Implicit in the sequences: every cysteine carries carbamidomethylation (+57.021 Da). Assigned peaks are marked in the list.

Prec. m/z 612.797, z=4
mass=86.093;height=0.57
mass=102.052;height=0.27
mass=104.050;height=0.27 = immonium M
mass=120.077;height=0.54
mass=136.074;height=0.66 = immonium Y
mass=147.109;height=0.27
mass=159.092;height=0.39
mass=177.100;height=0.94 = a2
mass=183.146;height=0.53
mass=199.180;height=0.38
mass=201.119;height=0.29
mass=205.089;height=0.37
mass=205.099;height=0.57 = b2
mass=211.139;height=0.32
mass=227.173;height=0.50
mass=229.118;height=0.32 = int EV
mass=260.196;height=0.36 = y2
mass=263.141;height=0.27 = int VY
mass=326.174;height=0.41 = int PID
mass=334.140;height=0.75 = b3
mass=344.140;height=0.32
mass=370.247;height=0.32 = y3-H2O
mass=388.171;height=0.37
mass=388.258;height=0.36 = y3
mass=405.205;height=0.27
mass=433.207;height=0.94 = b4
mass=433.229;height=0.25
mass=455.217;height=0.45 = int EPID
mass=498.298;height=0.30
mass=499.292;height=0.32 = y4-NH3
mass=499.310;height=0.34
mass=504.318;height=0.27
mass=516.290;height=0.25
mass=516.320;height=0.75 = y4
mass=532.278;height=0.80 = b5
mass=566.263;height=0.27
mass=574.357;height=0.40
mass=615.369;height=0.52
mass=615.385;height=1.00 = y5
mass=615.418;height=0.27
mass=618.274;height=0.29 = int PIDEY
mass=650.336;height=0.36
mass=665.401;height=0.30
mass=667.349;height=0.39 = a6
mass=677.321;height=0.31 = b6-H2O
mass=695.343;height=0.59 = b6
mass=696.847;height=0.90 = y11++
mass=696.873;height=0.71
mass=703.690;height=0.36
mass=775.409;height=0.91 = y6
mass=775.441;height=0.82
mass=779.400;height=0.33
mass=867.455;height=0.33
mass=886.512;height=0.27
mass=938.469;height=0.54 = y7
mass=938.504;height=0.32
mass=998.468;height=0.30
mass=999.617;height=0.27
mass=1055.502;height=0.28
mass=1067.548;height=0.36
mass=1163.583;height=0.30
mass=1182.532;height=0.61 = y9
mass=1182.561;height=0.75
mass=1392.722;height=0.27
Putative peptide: GFEVVYMTEPIDEYCVQQLK [0.99]
Chemical formula: C110H166N24O35S2
Calculated mass: 2447.1389 Da
Bond coverage: 13 of 19
Precursor neutral mass: 2447.159 Da

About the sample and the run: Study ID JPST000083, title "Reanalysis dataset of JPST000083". Sample origin: Homo sapiens. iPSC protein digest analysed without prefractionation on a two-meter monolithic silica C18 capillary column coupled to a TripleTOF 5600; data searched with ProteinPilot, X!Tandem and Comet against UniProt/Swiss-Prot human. Sample details: strain: 414C2 induced pluripotent stem cell line; material: cells. Peptides were produced with trypsin as the protease. Spectra from TripleTOF 5600.